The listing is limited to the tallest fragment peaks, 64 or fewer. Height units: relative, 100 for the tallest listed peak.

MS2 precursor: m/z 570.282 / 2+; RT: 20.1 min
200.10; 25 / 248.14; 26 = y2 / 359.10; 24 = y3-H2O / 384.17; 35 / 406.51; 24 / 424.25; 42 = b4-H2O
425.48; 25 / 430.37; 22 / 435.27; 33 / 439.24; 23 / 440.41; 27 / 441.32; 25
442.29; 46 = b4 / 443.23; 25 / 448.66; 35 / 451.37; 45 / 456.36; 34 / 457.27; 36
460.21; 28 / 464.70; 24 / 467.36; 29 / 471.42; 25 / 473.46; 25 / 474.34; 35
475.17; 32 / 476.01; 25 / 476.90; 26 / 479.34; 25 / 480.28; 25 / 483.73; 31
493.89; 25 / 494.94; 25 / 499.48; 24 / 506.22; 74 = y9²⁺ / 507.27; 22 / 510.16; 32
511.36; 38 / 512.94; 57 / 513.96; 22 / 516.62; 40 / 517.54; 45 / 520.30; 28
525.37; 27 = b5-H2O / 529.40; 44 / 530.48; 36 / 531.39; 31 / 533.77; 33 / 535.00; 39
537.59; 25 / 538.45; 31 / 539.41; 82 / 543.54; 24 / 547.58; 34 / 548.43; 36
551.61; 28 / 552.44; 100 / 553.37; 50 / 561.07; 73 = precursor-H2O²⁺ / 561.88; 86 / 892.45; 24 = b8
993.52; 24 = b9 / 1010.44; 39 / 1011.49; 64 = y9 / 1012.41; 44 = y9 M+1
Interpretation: KPTN[+0.9840]TYGETK [very likely, 95%]
Molecular formula: C49H78N12O19; Calculated mass: 1138.5506 Da; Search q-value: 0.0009; Residues whose order the peaks leave open: P2-N4, T5-E8

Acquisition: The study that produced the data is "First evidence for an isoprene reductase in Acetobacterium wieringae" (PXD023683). Recorded for this sample: organism: enrichment culture (Acetobacterium wieringae and Comamonas sp.); material: cells; medium: H2/bicarbonate minimal medium; treatment: isoprene; time: 10 days. Enzyme: trypsin. The instrument in this experiment was Orbitrap Fusion Lumos; ions were fragmented by HCD. Low-resolution MS/MS; allow 0.5 m/z on fragment masses.